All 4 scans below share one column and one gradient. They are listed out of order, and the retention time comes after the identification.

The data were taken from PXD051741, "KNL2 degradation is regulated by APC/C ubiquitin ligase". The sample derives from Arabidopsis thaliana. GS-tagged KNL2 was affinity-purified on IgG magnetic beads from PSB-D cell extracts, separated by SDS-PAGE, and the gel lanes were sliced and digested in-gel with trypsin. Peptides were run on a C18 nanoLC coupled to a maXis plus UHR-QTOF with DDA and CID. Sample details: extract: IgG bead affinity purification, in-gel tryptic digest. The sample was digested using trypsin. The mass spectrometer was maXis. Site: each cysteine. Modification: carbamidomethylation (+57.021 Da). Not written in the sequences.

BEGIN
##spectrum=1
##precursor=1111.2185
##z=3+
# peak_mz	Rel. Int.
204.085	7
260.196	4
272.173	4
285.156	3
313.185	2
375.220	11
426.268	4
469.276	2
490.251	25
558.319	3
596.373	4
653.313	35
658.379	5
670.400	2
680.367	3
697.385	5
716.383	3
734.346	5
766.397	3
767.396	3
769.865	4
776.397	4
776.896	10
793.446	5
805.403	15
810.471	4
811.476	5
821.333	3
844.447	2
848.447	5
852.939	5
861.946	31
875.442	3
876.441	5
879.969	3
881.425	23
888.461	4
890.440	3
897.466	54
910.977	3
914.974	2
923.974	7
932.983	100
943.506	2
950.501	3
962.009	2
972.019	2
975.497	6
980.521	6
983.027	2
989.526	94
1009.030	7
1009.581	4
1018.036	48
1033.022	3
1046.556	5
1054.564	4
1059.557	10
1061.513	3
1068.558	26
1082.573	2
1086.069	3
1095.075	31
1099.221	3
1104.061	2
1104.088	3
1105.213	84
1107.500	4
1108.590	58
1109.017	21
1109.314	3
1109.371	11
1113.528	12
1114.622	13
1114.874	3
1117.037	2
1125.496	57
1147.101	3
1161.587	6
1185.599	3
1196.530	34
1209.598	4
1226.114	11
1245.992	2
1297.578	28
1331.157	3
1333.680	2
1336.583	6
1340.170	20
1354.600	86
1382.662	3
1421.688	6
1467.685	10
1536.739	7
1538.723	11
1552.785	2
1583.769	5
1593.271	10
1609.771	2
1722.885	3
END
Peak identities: 260.196 y2 +IK | 375.220 y3 +D | 490.251 y4 +D | 653.313 y5 +Y | 766.397 y6 +I | 881.425 y7 +D | 1125.496 y9 +DE | 1196.530 y10 +A | 1297.578 y11 +T | 1354.600 y12 +G | 1467.685 y13 +L | 734.346 y13++ | 1538.723 y14 +A | 769.865 y14++ | 890.440 y17++ +GLA | 975.497 y19++ +GL | 716.383 b7 | 844.447 b8 +Q | 1382.662 b13 | 1552.785 b15 +GL | 776.896 b15++ | 805.403 b16++ +G | 1722.885 b17 +L | 861.946 b17++ | 897.466 b18++ +A | 932.983 b19++ +A | 989.526 b20++ +L | 1018.036 b21++ +G | 1068.558 b22++ +T | 1104.088 b23++ +A | 1161.587 b24++ +D | 1226.114 b25++ +E | 1340.170 b27++ +DI | 1421.688 b28++ +Y | 1536.739 b30++ +DD | 1593.271 b31++ +I | 1336.583 y12-H2O | 852.939 b17-H2O++ | 888.461 b18-H2O++ | 923.974 b19-H2O++ | 980.521 b20-H2O++ | 1009.030 b21-H2O++ | 1059.557 b22-H2O++ | 1095.075 b23-H2O++ | 1331.157 b27-H2O++ | 1105.213 precursor-H2O+++ | 313.185 GLAA internal
Call: STSVEVIQHGACLGLGLAALGTADEDIYDDIK (99%)
RT: 68.1 min

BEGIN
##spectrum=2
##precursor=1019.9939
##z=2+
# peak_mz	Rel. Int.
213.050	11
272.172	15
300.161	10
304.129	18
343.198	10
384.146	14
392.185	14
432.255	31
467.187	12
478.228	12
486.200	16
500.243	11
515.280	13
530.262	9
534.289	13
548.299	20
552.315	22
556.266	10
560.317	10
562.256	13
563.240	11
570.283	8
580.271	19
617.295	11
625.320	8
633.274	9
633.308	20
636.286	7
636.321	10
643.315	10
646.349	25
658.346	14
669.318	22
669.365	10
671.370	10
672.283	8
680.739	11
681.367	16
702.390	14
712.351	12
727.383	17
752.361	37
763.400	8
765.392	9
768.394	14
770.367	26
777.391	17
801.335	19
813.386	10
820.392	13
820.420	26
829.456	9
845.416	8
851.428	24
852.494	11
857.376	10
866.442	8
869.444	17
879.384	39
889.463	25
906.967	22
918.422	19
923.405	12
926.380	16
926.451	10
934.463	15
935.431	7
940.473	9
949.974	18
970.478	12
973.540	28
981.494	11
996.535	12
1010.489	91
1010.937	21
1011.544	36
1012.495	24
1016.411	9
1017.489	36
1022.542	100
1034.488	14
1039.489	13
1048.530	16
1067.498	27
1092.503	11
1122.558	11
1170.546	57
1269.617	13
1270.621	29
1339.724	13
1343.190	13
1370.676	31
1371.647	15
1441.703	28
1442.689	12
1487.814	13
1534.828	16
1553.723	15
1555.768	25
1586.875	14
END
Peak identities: 432.255 y4 | 646.349 y6 +VD | 777.391 y7 +M | 940.473 y8 +Y | 1170.546 y10 +TE | 1269.617 y11 +V | 1370.676 y12 +T | 1441.703 y13 +A | 384.146 b5 | 669.318 b8 +TLA | 770.367 b9 +T | 869.444 b10 +V | 970.478 b11 +T | 530.262 y5-NH3 | 712.351 y13-H2O++ | 467.187 b6-H2O | 580.271 b7-H2O | 752.361 b9-H2O | 851.428 b10-H2O | 343.198 GTLA internal
Call: DGPGGTLATVTEYMVDGSLR (99%)
RT: 71.5 min

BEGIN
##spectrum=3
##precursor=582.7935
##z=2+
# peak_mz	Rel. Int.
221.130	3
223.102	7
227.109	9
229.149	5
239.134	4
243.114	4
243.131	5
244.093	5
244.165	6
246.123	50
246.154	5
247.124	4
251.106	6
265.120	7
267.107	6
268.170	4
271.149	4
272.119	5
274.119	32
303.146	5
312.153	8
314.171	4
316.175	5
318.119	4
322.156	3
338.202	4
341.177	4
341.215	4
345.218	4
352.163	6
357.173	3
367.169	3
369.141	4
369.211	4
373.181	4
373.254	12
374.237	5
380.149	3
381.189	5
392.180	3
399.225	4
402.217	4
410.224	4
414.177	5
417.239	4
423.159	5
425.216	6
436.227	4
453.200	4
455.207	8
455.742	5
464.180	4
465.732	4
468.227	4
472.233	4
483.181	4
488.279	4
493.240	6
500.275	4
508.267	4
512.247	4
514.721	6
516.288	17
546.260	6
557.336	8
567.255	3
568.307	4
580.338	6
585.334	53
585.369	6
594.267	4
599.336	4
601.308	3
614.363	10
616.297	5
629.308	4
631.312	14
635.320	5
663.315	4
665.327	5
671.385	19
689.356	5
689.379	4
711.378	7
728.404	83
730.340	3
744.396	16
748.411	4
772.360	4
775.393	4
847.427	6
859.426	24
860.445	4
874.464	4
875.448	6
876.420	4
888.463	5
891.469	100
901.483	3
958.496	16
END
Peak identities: 246.154 y2 +AR | 557.336 y5 +PTL | 614.363 y6 +G | 671.385 y7 +G | 728.404 y8 +G | 891.469 y9 +Y | 274.119 b2 +SW | 711.378 y8-NH3 | 246.123 a2 | 369.211 GPTL internal | 247.124 a2 13C
Call: SWYGGGPTLAR (99%)
RT: 36.4 min

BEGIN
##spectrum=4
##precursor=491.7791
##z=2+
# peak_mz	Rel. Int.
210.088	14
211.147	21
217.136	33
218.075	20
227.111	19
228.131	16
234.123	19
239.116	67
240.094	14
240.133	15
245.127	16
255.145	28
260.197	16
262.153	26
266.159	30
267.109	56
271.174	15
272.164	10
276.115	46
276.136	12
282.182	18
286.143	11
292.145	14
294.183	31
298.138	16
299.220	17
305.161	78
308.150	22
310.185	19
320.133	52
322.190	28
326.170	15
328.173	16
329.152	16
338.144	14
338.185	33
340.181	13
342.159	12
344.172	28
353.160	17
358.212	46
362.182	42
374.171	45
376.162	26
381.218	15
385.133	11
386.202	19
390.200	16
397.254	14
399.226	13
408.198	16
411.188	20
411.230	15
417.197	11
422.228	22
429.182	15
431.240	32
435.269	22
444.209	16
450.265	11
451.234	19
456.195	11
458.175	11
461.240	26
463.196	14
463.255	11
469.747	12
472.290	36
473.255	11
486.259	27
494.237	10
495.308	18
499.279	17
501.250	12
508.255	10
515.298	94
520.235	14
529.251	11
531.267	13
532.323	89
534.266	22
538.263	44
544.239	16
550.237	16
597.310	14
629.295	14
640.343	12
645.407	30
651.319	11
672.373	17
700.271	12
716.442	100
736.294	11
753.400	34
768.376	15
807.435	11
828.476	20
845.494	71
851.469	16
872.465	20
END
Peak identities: 322.190 y2 +FR | 435.269 y3 +I | 532.323 y4 +P | 645.407 y5 +L | 716.442 y6 +A | 845.494 y7 +E | 267.109 b2 +HE | 338.144 b3 +A | 451.234 b4 +L | 305.161 y2-NH3 | 515.298 y4-NH3 | 828.476 y7-NH3 | 320.133 b3-H2O | 239.116 a2 | 282.182 ALP internal | 358.212 PIF internal
Call: HEALPIFR (99%)
RT: 31.8 min